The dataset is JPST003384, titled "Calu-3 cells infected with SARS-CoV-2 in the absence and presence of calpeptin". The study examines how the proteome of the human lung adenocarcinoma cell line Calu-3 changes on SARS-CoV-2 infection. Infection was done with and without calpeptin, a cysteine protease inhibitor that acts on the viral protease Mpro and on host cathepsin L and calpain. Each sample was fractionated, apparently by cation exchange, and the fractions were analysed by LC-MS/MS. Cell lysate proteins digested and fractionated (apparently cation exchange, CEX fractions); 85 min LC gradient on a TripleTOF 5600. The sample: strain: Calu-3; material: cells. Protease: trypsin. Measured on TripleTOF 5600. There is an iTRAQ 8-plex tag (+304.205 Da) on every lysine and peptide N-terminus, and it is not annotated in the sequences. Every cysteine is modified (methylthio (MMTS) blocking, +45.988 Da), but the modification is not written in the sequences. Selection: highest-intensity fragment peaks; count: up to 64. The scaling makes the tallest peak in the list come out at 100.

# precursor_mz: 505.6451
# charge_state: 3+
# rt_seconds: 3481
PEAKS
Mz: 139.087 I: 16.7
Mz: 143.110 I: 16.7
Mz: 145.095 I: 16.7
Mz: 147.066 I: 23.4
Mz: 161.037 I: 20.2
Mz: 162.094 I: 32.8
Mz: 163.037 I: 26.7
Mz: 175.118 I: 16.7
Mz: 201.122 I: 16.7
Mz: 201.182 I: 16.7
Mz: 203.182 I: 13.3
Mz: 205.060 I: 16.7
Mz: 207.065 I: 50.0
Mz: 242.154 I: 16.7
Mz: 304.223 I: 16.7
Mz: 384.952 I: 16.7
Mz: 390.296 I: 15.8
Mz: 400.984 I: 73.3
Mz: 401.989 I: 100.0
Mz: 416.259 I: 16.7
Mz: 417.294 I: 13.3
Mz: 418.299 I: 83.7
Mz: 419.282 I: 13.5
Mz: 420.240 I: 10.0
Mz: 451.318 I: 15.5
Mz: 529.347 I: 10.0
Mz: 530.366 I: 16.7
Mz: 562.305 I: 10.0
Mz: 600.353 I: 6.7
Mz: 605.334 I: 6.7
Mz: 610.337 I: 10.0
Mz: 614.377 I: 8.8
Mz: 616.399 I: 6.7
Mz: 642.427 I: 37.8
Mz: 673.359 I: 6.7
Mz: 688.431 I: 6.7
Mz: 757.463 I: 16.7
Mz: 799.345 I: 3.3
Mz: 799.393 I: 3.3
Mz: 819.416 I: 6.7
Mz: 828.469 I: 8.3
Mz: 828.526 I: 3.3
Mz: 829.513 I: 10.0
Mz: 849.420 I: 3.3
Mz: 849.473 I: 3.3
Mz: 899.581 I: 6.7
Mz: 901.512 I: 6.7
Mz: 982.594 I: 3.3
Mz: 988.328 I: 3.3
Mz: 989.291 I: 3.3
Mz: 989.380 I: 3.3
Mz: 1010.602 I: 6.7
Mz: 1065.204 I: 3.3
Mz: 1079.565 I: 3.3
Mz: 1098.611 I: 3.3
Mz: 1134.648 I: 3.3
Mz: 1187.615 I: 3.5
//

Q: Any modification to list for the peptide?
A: Nope.

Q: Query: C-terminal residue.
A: Arginine (R).

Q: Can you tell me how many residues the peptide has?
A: Its length is 11 residues.

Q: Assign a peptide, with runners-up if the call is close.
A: LPTAADLLQIR
Reliability: confident, 99%

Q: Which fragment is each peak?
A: 175.12: y1+, 416.26: y3+, 529.35: y4+, 642.43: y5+, 757.46: y6+, 418.30: b1+, 616.40: b3+, 390.30: a1+